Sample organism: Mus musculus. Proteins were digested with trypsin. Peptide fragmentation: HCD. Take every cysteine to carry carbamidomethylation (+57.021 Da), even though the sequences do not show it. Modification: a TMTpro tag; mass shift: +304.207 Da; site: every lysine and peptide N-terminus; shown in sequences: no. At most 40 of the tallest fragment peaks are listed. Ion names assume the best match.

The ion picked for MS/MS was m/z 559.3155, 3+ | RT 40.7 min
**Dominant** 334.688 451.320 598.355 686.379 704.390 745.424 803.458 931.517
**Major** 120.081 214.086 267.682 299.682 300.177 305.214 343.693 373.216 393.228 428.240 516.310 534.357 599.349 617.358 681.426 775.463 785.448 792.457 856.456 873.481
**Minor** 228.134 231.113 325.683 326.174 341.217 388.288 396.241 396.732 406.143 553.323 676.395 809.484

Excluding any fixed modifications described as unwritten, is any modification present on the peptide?
Yes - oxidation on M8.

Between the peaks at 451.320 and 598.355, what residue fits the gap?
The difference is 147.035, which corresponds to methionine (M) with oxidation, residue mass 147.035.

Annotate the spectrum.
451.320 y1 | 598.355 y2 | 299.682 y2++ | 745.424 y3 | 373.216 y3++ | 873.481 y4 | 516.310 b2 | 617.358 b3 | 704.390 b4 | 803.458 b5 | 931.517 b6 | 534.357 y2-CH4SO | 267.682 y2-CH4SO++ | 681.426 y3-CH4SO | 341.217 y3-CH4SO++ | 809.484 y4-CH4SO | 856.456 y4-NH3 | 599.349 b3-H2O | 686.379 b4-H2O | 785.448 b5-H2O | 676.395 a4 | 775.463 a5 | 228.134 int VQ | 120.081 F immonium | 305.214 whole tag

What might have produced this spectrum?
PNTSVQFM(ox)K
Reliability: near certain, 99%